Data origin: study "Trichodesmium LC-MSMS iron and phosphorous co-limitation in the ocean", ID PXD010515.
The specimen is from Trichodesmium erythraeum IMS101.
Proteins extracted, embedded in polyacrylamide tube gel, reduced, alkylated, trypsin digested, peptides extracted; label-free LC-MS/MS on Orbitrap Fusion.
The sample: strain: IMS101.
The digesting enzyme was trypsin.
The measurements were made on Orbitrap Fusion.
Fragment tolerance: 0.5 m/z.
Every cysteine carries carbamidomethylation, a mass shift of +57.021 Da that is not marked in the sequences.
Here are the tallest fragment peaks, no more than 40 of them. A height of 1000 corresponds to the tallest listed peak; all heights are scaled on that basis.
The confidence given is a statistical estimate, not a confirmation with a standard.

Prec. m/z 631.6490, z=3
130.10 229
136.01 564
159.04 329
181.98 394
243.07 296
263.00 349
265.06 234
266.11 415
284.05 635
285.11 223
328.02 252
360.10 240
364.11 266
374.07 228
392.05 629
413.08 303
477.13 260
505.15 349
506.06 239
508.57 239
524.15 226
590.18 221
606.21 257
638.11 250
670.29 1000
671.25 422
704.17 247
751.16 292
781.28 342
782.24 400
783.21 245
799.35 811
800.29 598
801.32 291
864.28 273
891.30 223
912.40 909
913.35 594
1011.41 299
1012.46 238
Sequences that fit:
1. DM(+15.99)EIITYVLEGSLEHK (confidence 99%)
Modified residues: oxidation on M2 | Elemental formula: C83H133N19O29S | Theoretical neutral mass: 1891.9237 Da | Explained intensity: 66% | Cleavages seen: 11 of 15 | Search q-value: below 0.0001 | Protein: Pirin-like (Tery_0103, Q11A70) | Protein positions: 69-84 | Species: Trichodesmium erythraeum | Observed mass: 1891.925 Da | Order not shown by the fragments: D1-M2, G11-L13, H15-K16
Fragment assignments: y2 at 284.05 | y3 at 413.08 | y6 at 670.29 | y7 at 799.35 | y8 at 912.40 | y9 at 1011.41 | y11^2+ at 638.11 | y13^2+ at 751.16 | b2 at 263.00 | b3 at 392.05 | b4 at 505.15 | b6^2+ at 360.10 | y1-NH3 at 130.10 | y2-H2O at 266.11 | b3-H2O at 374.07 | b7-H2O at 864.28 | a3 at 364.11 | a4 at 477.13 | a5 at 590.18 | imm. Y at 136.01 | y6 isotope at 671.25 | y8 isotope at 913.35 | y9 isotope at 1012.46